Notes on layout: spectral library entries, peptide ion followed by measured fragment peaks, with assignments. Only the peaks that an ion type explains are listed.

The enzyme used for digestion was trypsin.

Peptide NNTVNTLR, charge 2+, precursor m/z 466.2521
	503.294  100 = y4
	602.362  67 = y5
	703.411  53 = y6
	175.119  40 = y1
	212.067  34 = b2-NH3
	229.093  29 = b2
	486.267  18 = y4-NH3
	389.252  15 = y3
	312.131  13 = b3-H2O
	288.203  11 = y2
	216.099  9 = internal-NT
	313.115  8 = b3-NH3
	158.093  7 = y1-NH3
	271.176  6 = y2-NH3
	188.103  6 = internal-NT-CO
	685.401  6 = y6-H2O
Estimated confidence: secure

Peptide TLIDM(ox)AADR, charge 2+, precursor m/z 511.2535
	187.144  100 = a2
	175.119  43 = y1
	743.367  38 = y7-CH4SO
	215.139  33 = b2
	630.283  29 = y6-CH4SO
	694.281  22 = y6
	515.257  19 = y5-CH4SO
	807.364  16 = y7
	579.254  10 = y5
	432.219  10 = y4
	158.092  5 = y1-NH3
	361.184  4 = y3
Estimated confidence: secure